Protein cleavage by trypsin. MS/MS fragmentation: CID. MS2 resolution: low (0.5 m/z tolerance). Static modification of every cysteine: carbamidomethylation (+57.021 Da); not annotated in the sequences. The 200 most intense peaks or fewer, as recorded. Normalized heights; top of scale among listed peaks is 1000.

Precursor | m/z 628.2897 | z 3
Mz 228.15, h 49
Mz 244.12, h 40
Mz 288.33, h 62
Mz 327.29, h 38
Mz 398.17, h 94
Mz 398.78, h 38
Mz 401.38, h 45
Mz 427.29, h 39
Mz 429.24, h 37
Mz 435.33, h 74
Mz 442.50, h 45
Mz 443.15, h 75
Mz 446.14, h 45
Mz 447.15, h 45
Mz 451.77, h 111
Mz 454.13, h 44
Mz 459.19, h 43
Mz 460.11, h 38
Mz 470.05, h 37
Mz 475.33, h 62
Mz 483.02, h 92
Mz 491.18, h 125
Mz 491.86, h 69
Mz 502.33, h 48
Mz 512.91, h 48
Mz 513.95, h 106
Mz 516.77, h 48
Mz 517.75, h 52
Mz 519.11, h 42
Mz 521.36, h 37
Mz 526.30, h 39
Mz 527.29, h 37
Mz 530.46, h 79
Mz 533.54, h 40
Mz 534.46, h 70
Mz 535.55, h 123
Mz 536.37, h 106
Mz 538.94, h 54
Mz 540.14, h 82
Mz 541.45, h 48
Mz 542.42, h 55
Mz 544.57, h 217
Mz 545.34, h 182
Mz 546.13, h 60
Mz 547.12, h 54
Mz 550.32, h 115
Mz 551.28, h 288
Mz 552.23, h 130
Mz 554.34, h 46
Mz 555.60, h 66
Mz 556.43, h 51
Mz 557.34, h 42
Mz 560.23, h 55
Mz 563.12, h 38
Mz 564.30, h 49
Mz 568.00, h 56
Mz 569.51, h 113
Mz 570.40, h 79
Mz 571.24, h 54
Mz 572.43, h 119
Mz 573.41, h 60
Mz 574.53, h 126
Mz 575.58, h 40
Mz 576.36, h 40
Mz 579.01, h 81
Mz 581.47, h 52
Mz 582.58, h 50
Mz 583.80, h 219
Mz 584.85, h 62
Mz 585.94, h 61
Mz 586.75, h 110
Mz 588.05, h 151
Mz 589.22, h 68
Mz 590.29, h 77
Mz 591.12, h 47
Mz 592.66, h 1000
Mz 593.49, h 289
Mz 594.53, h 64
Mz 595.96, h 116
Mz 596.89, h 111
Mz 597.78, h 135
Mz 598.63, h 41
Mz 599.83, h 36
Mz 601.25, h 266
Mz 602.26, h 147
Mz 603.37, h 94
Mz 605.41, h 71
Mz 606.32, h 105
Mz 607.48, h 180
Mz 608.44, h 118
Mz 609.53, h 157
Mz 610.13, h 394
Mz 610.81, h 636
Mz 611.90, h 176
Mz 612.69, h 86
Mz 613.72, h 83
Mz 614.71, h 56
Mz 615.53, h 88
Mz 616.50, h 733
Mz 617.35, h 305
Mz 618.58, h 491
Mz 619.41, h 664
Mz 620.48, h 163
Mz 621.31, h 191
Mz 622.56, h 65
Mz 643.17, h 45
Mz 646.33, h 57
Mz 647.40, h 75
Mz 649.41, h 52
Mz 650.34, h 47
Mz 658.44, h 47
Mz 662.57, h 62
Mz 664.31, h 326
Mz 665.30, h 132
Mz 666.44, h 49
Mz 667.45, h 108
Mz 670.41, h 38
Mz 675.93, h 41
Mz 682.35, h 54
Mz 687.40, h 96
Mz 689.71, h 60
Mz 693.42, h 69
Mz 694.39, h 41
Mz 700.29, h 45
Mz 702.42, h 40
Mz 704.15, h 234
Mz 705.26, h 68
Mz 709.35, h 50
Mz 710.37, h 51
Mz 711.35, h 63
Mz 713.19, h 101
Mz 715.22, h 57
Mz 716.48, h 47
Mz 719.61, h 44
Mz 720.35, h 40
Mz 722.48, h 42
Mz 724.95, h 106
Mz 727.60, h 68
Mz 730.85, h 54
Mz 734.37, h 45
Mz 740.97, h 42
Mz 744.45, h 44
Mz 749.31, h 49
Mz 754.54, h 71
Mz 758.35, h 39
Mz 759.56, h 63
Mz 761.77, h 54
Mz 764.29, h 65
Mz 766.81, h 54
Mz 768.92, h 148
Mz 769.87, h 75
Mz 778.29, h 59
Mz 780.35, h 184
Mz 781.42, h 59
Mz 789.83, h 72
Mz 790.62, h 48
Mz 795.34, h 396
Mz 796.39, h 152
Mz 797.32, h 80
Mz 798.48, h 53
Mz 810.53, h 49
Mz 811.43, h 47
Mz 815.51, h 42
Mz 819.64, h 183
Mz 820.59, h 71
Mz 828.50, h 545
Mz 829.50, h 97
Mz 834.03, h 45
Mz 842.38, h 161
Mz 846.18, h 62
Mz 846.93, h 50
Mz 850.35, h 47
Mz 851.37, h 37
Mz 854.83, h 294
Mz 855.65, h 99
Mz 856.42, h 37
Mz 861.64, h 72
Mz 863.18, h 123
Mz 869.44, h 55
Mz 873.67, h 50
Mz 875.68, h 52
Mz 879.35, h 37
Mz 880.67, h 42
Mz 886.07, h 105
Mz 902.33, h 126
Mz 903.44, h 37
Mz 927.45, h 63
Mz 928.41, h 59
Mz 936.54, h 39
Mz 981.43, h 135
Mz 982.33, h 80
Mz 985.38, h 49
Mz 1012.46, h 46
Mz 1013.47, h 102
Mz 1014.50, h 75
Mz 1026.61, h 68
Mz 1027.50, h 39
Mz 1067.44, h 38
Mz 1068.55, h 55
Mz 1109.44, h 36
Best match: KVPECNSSWMNDFIR
Probability correct: 99%
Elemental formula: C81H123N23O25S2
Bonds covered: 8 of 14
Neutral mass: 1881.847 Da
Interpreted peaks: y3 at 435.33 | y4 at 550.32 | y5 at 664.31 | y6 at 795.34 | y7 at 981.43 | y7^2 at 491.18 | y8 at 1068.55 | y13^2 at 828.50 | b2 at 228.15 | b8 at 902.33 | b8^2 at 451.77 | b10^2 at 610.13 | b11^2 at 667.45 | b12^2 at 724.95 | b14^2 at 854.83 | y5 iso1 at 665.30 | y6 iso1 at 796.39 | b8 iso1 at 903.44 | y7 iso1 at 982.33